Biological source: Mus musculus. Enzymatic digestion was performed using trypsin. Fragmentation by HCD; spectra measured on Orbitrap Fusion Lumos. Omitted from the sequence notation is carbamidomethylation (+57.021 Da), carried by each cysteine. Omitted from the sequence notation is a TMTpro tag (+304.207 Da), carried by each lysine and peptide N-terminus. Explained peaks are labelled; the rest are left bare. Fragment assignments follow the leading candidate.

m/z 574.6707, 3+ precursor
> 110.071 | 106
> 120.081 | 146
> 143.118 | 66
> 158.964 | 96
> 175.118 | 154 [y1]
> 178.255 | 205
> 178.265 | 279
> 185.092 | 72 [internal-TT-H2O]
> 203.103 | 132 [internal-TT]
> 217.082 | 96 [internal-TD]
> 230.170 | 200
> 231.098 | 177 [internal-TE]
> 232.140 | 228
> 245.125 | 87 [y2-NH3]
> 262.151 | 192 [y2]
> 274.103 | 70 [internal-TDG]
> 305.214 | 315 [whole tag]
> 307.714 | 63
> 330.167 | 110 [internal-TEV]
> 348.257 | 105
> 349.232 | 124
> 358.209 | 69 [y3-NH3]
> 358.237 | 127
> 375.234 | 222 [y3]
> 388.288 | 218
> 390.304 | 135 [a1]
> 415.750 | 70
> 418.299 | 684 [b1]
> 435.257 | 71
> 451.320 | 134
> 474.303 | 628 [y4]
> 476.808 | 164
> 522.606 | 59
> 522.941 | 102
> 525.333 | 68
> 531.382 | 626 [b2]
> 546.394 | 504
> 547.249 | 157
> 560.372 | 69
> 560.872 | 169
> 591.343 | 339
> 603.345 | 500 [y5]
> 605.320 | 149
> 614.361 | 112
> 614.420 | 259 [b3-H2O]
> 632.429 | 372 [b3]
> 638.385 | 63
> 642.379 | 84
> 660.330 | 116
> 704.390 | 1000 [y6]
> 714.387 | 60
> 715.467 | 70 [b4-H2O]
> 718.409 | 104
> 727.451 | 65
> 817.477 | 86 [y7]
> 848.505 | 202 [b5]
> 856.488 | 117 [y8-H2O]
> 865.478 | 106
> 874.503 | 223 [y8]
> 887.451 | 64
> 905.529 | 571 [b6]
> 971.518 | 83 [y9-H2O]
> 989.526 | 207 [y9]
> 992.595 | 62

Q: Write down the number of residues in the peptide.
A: It contains 13 residues.

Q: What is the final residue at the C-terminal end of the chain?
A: Arginine (R).

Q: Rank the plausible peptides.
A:
- ILTTDGLTEVISR | confident, 99%

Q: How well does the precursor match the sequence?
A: m/z (calc) = 574.6705; error = +0.4 ppm.

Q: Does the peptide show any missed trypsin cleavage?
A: It has none.

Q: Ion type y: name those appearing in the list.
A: y1, y2, y3, y4, y5, y6, y7, y8 and y9.

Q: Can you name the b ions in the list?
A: b1, b2, b3, b5 and b6.